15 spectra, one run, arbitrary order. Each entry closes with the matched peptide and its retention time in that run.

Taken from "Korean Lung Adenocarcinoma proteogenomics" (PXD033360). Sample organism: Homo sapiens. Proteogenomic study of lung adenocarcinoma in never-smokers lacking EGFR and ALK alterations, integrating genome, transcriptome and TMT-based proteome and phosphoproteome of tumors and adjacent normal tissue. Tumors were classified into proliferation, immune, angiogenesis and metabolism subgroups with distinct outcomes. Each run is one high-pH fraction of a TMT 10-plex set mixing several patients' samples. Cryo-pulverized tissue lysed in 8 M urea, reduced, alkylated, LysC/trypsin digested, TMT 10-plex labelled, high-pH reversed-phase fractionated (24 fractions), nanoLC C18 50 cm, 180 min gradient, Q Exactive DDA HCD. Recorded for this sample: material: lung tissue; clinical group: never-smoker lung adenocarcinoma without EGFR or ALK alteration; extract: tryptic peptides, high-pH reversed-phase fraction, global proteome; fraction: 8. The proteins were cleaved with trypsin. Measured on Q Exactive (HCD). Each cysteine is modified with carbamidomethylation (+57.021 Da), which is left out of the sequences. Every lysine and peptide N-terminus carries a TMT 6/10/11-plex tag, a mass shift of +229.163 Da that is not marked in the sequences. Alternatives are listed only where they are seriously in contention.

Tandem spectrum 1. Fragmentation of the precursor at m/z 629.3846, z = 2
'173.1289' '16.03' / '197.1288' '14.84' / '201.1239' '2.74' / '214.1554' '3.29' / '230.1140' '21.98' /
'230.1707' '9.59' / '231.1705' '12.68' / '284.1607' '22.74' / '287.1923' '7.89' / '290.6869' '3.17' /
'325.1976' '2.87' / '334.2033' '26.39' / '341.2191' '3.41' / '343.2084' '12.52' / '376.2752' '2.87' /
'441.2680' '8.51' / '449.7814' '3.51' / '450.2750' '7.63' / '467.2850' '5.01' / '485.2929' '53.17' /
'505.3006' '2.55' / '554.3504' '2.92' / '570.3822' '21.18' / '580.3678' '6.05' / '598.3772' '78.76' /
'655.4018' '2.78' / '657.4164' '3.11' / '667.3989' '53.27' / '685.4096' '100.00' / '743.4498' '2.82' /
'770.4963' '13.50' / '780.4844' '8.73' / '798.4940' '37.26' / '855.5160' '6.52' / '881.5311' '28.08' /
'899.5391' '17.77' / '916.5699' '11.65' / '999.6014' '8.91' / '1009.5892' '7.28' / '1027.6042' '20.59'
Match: GPTISLTQIV (confidence 99%)
Peaks accounted for:
  231.1705 y2
  287.1923 b1
  485.2929 b3
  598.3772 b4
  685.4096 b5
  798.4940 b6
  899.5391 b7
  1027.6042 b8
  341.2191 y3-18
  467.2850 b3-18
  580.3678 b4-18
  667.3989 b5-18
  780.4844 b6-18
  881.5311 b7-18
  1009.5892 b8-18
  570.3822 a4
  657.4164 a5
  770.4963 a6
  999.6014 a8
  173.1289 int(IS-28)
  201.1239 int(IS)
  230.1140 int(TQ)
  230.1707 intact tag
Elution time: 172.4 minutes

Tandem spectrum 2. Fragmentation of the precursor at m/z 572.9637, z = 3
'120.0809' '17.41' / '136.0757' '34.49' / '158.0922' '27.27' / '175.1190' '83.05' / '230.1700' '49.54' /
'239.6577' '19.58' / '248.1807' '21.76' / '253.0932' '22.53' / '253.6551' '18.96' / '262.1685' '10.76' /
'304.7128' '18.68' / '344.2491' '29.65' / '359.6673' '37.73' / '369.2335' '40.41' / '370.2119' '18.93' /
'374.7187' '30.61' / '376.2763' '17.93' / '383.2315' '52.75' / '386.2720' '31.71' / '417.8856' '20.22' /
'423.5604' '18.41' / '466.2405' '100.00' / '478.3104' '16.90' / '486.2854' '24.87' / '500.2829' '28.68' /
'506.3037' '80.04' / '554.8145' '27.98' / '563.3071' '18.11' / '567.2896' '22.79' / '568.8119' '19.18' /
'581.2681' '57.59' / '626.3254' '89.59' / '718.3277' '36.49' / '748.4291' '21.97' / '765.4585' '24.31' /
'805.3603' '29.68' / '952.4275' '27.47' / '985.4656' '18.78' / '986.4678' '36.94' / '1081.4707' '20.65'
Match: RHLEFSHDQYR (confidence 99%)
Peaks accounted for:
  175.1190 y1
  466.2405 y3
  581.2681 y4
  718.3277 y5
  359.6673 y5^2
  805.3603 y6
  952.4275 y7
  1081.4707 y8
  386.2720 b1
  262.1685 b2^2
  765.4585 b4
  383.2315 b4^2
  500.2829 b6^2
  568.8119 b7^2
  626.3254 b8^2
  158.0922 y1-17
  506.3037 b2-17
  253.6551 b2-17^2
  748.4291 b4-17
  374.7187 b4-17^2
  567.2896 precursor-17^3
  253.0932 int(HD)
  120.0809 immonium F
  136.0757 immonium Y
  230.1700 intact tag
Elution time: 78.4 minutes

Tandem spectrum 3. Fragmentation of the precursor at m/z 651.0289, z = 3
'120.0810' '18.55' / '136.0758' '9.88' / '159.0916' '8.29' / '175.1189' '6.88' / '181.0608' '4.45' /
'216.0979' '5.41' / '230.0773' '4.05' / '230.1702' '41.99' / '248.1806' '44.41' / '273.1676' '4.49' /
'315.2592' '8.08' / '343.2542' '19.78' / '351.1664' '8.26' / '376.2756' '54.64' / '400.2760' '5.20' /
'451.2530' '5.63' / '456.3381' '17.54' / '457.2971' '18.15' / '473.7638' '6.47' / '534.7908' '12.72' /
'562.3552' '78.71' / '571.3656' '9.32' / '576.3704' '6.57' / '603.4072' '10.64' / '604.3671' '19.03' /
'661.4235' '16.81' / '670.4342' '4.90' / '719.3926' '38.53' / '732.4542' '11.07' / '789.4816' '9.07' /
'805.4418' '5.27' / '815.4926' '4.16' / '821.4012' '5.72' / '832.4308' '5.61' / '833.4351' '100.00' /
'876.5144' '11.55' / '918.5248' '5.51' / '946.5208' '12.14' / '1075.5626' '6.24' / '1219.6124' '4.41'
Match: LGGFDNIESGAVWK (confidence 99%)
Peaks accounted for:
  376.2756 y1
  562.3552 y2
  661.4235 y3
  732.4542 y4
  789.4816 y5
  876.5144 y6
  343.2542 b1
  400.2760 b2
  457.2971 b3
  604.3671 b4
  719.3926 b5
  833.4351 b6
  946.5208 b7
  1075.5626 b8
  1219.6124 b10
  273.1676 y2-17^2
  315.2592 a1
  576.3704 a4
  805.4418 a6
  918.5248 a7
  216.0979 int(SGA)
  230.0773 int(DN)
  120.0810 immonium F
  159.0916 immonium W
  230.1702 intact tag
Elution time: 165.3 minutes

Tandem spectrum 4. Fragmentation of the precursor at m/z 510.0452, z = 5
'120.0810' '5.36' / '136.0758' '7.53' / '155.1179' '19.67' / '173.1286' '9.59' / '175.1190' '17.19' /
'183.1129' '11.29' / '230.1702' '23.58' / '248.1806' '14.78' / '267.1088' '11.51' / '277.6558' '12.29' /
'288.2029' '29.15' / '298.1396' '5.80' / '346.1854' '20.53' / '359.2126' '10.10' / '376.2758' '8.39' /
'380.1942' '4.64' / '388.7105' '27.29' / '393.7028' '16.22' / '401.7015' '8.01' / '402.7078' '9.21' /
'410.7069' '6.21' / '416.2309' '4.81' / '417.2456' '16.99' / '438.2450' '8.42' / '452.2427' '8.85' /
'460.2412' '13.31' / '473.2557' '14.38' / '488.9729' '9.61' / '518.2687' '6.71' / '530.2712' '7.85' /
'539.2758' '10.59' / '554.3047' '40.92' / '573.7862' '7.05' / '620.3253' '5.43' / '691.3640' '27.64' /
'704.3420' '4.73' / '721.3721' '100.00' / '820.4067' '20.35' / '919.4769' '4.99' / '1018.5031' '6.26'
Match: ENFM(+15.99)TVDQDGSGTVEHHELR (confidence 90%)
Peaks accounted for:
  175.1190 y1
  288.2029 y2
  417.2456 y3
  554.3047 y4
  277.6558 y4^2
  691.3640 y5
  346.1854 y5^2
  820.4067 y6
  410.7069 y6^2
  919.4769 y7
  460.2412 y7^2
  539.2758 y9^2
  359.2126 b1
  473.2557 b2
  620.3253 b3
  401.7015 y6-18^2
  530.2712 y9-18^2
  573.7862 y10-18^2
  1018.5031 b7-64
  267.1088 int(EH)
  380.1942 int(HEL)
  120.0810 immonium F
  230.1702 intact tag
Elution time: 91.8 minutes

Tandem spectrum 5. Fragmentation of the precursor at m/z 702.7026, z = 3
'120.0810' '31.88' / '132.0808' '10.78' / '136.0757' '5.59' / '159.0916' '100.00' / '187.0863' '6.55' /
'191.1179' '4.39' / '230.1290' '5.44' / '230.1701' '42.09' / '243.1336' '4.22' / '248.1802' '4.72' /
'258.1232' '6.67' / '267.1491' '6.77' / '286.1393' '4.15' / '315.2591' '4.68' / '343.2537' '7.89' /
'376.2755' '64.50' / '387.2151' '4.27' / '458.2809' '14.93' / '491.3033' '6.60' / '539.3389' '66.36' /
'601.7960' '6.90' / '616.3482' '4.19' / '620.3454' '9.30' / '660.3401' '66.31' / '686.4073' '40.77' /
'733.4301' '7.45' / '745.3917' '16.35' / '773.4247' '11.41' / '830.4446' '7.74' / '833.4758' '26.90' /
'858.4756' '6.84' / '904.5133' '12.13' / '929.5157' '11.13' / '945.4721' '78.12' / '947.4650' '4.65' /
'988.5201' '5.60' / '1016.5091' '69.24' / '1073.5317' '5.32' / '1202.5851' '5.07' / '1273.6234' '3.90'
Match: IDSDLGDAWAFFYK (confidence 99%)
Peaks accounted for:
  376.2755 y1
  539.3389 y2
  686.4073 y3
  833.4758 y4
  904.5133 y5
  343.2537 b1
  458.2809 b2
  660.3401 b4
  773.4247 b5
  830.4446 b6
  945.4721 b7
  1016.5091 b8
  1202.5851 b9
  1273.6234 b10
  315.2591 a1
  988.5201 a8
  230.1290 int(AW-28)
  258.1232 int(AW)
  286.1393 int(DLG)
  120.0810 immonium F
  136.0757 immonium Y
  159.0916 immonium W
  230.1701 intact tag
Elution time: 180.0 minutes

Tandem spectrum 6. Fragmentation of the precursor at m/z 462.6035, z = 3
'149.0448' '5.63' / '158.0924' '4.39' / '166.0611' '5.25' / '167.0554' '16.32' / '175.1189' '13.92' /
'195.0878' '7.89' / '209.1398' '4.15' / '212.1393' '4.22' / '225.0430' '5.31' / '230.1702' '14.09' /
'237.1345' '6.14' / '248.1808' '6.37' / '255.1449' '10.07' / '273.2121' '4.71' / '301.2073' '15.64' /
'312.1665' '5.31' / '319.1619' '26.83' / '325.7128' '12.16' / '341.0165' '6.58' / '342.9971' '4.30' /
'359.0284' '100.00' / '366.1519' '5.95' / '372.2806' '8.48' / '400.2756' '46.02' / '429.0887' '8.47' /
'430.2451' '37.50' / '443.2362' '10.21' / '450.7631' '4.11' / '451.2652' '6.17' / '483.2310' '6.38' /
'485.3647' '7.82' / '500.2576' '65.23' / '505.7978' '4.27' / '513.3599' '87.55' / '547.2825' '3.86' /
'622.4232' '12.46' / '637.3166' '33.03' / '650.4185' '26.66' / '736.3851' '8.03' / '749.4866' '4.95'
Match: AVLHVHGGGGPR (confidence 99%)
Peaks accounted for:
  175.1189 y1
  443.2362 y5
  500.2576 y6
  637.3166 y7
  319.1619 y7^2
  736.3851 y8
  301.2073 b1
  400.2756 b2
  513.3599 b3
  650.4185 b4
  325.7128 b4^2
  749.4866 b5
  158.0924 y1-17
  255.1449 y2-17
  312.1665 y3-17
  483.2310 y6-17
  273.2121 a1
  372.2806 a2
  485.3647 a3
  622.4232 a4
  195.0878 int(HG)
  209.1398 int(HV-28)
  237.1345 int(HV)
  230.1702 intact tag
Elution time: 75.2 minutes

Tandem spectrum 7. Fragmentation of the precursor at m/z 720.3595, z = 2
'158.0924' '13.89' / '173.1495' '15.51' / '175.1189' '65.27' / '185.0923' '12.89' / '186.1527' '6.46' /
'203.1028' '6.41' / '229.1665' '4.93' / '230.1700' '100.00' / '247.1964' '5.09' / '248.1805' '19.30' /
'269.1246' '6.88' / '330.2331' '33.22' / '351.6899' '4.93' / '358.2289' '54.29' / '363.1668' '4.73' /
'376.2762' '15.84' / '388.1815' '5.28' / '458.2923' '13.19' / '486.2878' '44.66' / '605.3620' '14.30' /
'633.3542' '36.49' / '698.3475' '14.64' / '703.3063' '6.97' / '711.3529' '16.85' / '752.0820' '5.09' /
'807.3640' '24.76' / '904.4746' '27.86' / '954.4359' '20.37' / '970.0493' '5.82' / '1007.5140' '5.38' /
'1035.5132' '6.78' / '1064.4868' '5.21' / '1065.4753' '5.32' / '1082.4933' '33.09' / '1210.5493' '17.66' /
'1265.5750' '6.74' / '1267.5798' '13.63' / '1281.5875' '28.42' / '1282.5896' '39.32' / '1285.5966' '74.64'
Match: QQFSPSMTER (confidence 99%)
Peaks accounted for:
  175.1189 y1
  807.3640 y7
  954.4359 y8
  1082.4933 y9
  358.2289 b1
  486.2878 b2
  633.3542 b3
  904.4746 b6
  1035.5132 b7
  158.0924 y1-17
  388.1815 y3-17
  703.3063 y6-17
  1064.4868 y9-18
  1065.4753 y9-17
  330.2331 a1
  458.2923 a2
  605.3620 a3
  1007.5140 a7
  711.3529 precursor-18^2
  185.0923 int(SP)
  363.1668 int(QFS)
  230.1700 intact tag
Elution time: 108.1 minutes

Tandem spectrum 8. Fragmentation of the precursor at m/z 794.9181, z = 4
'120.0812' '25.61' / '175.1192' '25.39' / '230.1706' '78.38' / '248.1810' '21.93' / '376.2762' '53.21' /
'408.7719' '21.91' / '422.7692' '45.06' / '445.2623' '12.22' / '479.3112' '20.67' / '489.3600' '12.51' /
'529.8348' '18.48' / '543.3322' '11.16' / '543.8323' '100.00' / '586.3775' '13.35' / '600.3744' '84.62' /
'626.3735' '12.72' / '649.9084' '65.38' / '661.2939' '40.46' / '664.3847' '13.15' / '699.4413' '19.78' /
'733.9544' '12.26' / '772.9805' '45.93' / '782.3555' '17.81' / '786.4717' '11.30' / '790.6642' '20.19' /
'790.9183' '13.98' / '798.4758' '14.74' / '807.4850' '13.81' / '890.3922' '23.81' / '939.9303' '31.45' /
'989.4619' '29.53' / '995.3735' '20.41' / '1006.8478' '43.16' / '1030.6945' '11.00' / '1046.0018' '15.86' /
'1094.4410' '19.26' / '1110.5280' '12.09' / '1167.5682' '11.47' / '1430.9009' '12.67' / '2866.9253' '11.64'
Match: KQELELVVSELEARVGEEEECSR (confidence 99%)
Peaks accounted for:
  175.1192 y1
  995.3735 y8
  1094.4410 y9
  661.2939 y11^2
  782.3555 y13^2
  890.3922 y15^2
  939.9303 y16^2
  989.4619 y17^2
  1046.0018 y18^2
  1110.5280 y19^2
  422.7692 b3^2
  479.3112 b4^2
  543.8323 b5^2
  600.3744 b6^2
  649.9084 b7^2
  699.4413 b8^2
  807.4850 b10^2
  733.9544 b9-18^2
  798.4758 b10-18^2
  790.6642 precursor-17^4
  230.1706 intact tag
  790.9183 precursor-17^4 13C
Elution time: 170.3 minutes

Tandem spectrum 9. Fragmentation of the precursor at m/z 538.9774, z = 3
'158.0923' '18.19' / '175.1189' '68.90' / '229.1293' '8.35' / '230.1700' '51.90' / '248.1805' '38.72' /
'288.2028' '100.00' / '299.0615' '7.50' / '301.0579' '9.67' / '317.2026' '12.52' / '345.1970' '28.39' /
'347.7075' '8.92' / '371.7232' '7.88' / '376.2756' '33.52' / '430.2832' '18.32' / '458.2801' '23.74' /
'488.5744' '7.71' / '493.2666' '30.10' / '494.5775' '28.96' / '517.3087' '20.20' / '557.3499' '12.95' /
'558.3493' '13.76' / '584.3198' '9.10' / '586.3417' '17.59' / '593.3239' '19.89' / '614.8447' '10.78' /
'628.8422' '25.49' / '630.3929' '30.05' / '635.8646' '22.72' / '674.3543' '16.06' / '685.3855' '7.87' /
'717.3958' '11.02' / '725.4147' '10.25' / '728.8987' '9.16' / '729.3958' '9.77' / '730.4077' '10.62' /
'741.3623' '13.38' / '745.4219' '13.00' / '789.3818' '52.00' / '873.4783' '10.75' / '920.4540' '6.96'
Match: DIQRQDLSAIAR (confidence 99%)
Peaks accounted for:
  175.1189 y1
  517.3087 y5
  630.3929 y6
  745.4219 y7
  873.4783 y8
  635.8646 y11^2
  345.1970 b1
  458.2801 b2
  586.3417 b3
  371.7232 b4^2
  493.2666 b6^2
  593.3239 b8^2
  628.8422 b9^2
  685.3855 b10^2
  158.0923 y1-17
  229.1293 y2-17
  725.4147 b4-17
  584.3198 b8-18^2
  317.2026 a1
  558.3493 a3
  230.1700 intact tag
Elution time: 113.7 minutes

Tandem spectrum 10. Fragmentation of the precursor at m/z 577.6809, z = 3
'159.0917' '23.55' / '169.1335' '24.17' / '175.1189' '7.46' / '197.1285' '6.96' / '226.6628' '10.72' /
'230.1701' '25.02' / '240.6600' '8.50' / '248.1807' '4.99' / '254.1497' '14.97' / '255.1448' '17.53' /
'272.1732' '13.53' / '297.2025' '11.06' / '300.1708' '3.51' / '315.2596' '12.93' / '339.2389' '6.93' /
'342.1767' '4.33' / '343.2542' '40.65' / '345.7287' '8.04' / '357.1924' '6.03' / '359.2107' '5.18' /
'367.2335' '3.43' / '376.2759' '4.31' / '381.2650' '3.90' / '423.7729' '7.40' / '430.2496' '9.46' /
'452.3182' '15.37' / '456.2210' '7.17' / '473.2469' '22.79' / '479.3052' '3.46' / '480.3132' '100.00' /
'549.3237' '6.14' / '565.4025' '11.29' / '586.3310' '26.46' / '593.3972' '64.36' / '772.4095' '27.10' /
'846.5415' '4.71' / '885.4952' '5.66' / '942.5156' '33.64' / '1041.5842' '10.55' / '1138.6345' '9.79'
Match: LHLPVGLWINSPR (confidence 99%)
Peaks accounted for:
  175.1189 y1
  272.1732 y2
  473.2469 y4
  586.3310 y5
  772.4095 y6
  885.4952 y7
  942.5156 y8
  1041.5842 y9
  1138.6345 y10
  343.2542 b1
  480.3132 b2
  240.6600 b2^2
  593.3972 b3
  297.2025 b3^2
  345.7287 b4^2
  846.5415 b6
  423.7729 b6^2
  255.1448 y2-17
  342.1767 y3-17
  456.2210 y4-17
  315.2596 a1
  452.3182 a2
  565.4025 a3
  169.1335 int(PV-28)
  197.1285 int(PV)
  254.1497 int(PVG)
  300.1708 int(LW)
  357.1924 int(GLW)
  367.2335 int(LPVG)
  159.0917 immonium W
  230.1701 intact tag
Elution time: 161.5 minutes

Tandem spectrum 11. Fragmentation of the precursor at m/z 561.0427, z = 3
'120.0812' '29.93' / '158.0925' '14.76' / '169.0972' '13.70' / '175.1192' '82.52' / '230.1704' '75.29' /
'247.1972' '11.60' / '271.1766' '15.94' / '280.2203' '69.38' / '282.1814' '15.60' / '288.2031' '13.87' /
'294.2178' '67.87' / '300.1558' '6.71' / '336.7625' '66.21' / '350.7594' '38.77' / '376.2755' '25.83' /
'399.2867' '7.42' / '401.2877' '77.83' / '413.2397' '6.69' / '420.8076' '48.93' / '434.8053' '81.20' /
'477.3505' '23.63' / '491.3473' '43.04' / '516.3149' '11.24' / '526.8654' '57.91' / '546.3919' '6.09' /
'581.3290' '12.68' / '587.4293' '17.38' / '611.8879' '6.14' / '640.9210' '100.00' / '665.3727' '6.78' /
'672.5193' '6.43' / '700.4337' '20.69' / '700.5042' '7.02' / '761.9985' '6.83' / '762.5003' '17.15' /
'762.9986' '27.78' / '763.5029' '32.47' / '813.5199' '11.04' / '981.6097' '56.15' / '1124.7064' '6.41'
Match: KLPAIALDLLR (confidence 99%)
Peaks accounted for:
  175.1192 y1
  288.2031 y2
  401.2877 y3
  516.3149 y4
  700.4337 y6
  813.5199 y7
  981.6097 y9
  587.4293 b1
  294.2178 b1^2
  350.7594 b2^2
  399.2867 b3^2
  434.8053 b4^2
  491.3473 b5^2
  526.8654 b6^2
  640.9210 b8^2
  158.0925 y1-17
  271.1766 y2-17
  672.5193 a2
  169.0972 int(PA)
  282.1814 int(LPA)
  300.1558 int(ALD)
  413.2397 int(IALD)
  581.3290 int(PAIALD)
  230.1704 intact tag
Elution time: 165.3 minutes

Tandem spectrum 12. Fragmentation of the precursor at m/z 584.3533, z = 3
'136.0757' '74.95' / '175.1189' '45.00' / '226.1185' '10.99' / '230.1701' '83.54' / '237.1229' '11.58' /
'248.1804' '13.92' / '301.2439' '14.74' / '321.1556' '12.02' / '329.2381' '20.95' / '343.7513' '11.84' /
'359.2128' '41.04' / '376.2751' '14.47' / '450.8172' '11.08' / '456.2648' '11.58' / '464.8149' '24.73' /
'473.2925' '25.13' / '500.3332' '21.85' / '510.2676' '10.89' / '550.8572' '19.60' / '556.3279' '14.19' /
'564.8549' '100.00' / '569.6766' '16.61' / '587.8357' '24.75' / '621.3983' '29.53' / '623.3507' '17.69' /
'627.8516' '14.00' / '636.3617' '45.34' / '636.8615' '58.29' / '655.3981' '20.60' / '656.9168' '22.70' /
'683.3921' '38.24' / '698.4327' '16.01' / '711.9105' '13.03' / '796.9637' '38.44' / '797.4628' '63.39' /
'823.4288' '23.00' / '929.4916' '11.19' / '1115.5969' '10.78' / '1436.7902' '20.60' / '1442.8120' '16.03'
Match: VKLEAEIATYR (confidence 99%)
Peaks accounted for:
  175.1189 y1
  510.2676 y4
  623.3507 y5
  823.4288 y7
  711.9105 y10^2
  329.2381 b1
  343.7513 b2^2
  464.8149 b4^2
  500.3332 b5^2
  564.8549 b6^2
  621.3983 b7^2
  656.9168 b8^2
  321.1556 y2-17
  698.4327 b9-18^2
  301.2439 a1
  136.0757 immonium Y
  230.1701 intact tag
Elution time: 135.2 minutes

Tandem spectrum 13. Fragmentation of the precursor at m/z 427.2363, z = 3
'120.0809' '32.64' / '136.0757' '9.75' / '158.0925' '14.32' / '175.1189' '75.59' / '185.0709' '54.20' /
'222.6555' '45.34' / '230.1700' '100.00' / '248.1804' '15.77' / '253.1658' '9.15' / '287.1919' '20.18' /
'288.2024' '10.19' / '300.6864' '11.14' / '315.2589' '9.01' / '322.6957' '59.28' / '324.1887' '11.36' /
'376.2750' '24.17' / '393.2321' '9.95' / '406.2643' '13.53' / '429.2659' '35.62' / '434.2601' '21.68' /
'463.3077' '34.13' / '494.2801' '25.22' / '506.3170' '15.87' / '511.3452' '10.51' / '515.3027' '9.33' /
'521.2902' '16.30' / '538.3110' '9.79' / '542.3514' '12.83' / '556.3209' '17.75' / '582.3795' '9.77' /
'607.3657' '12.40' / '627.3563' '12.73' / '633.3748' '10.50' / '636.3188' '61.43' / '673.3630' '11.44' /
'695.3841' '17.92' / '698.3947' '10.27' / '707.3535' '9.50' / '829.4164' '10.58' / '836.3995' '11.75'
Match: GFSDAEIRR (confidence 99%)
Peaks accounted for:
  175.1189 y1
  222.6555 y3^2
  322.6957 y5^2
  287.1919 b1
  434.2601 b2
  521.2902 b3
  636.3188 b4
  707.3535 b5
  836.3995 b6
  158.0925 y1-17
  556.3209 y4-17
  627.3563 y5-17
  829.4164 y7-17
  406.2643 a2
  120.0809 immonium F
  230.1700 intact tag
Elution time: 97.0 minutes

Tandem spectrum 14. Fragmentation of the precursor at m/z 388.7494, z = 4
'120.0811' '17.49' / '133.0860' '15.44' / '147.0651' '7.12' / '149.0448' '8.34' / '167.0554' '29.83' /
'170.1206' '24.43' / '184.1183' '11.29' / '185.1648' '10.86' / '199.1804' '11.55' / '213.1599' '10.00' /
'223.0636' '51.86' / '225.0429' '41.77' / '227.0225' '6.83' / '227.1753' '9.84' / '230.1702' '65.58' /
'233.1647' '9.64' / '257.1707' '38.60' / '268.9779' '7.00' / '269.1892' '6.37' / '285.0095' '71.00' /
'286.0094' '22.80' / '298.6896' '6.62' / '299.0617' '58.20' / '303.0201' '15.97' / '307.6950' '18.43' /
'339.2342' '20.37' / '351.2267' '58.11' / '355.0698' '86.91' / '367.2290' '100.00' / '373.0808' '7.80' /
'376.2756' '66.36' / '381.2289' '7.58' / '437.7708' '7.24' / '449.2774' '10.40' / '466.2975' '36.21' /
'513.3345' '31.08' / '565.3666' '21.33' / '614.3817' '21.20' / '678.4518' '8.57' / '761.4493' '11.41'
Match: HVVILFTHK (confidence 99%)
Peaks accounted for:
  376.2756 y1
  513.3345 y2
  257.1707 y2^2
  614.3817 y3
  307.6950 y3^2
  761.4493 y4
  381.2289 y4^2
  437.7708 y5^2
  367.2290 b1
  184.1183 b1^2
  466.2975 b2
  565.3666 b3
  678.4518 b4
  298.6896 y3-18^2
  339.2342 a1
  120.0811 immonium F
  230.1702 intact tag
Elution time: 121.2 minutes

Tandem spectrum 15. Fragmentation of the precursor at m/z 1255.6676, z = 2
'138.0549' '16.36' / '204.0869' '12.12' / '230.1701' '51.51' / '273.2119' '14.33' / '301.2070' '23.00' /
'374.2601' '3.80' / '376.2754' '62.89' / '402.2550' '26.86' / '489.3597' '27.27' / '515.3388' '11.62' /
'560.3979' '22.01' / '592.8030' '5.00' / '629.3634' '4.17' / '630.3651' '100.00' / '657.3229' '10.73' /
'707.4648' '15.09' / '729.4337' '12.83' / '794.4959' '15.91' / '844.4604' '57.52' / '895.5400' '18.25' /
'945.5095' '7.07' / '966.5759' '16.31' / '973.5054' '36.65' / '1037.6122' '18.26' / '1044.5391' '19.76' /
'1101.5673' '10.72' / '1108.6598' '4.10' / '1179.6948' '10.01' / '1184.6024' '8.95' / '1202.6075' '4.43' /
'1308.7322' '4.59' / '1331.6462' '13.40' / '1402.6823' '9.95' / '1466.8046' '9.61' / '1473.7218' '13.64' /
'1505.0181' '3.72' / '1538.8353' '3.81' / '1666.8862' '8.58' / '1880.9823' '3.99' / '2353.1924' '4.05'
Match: ATLDVDEAGTEAAAATSFAIK (confidence 99%)
Peaks accounted for:
  376.2754 y1
  489.3597 y2
  560.3979 y3
  707.4648 y4
  794.4959 y5
  895.5400 y6
  966.5759 y7
  1037.6122 y8
  1108.6598 y9
  1179.6948 y10
  1308.7322 y11
  1466.8046 y13
  1666.8862 y15
  1880.9823 y17
  301.2070 b1
  402.2550 b2
  515.3388 b3
  630.3651 b4
  729.4337 b5
  844.4604 b6
  973.5054 b7
  1044.5391 b8
  1101.5673 b9
  1202.6075 b10
  1331.6462 b11
  1402.6823 b12
  1473.7218 b13
  1184.6024 b10-18
  273.2119 a1
  374.2601 a2
  945.5095 a7
  230.1701 intact tag
Elution time: 165.3 minutes